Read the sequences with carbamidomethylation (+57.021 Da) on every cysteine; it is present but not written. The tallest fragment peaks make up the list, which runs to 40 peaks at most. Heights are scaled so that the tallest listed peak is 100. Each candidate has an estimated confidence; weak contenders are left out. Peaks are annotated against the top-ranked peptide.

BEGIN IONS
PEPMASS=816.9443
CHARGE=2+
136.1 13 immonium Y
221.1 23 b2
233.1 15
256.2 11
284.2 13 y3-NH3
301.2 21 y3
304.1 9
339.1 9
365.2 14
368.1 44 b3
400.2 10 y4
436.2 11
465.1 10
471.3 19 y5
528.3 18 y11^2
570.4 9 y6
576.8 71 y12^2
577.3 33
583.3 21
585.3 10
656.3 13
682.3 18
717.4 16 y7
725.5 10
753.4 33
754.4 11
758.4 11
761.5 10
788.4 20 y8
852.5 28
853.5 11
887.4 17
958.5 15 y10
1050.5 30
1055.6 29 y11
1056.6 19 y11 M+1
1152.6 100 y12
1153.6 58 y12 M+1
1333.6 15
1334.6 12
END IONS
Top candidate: GYM[Oxidation]IPPGLAFVAVGPK
ID confidence: 99%
PTMs: oxidation on M3
Formula: C78H121N17O19S
Theoretical neutral mass: 1631.8745 Da
Intensity explained: 58%
Cleavages seen: 11 of 15
Source protein: Serine--glyoxylate transaminase (Tery_3167, Q10ZM9)
Organism: Trichodesmium erythraeum
Measured neutral mass: 1631.874 Da

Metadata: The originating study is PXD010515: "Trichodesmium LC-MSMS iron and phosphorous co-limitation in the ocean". The analysed material came from Trichodesmium erythraeum IMS101. Sample details: strain: IMS101. The proteins underwent trypsin digestion. The mass spectrometer used for acquisition was Orbitrap Fusion. The fragment scans are low resolution (about ±0.5 m/z).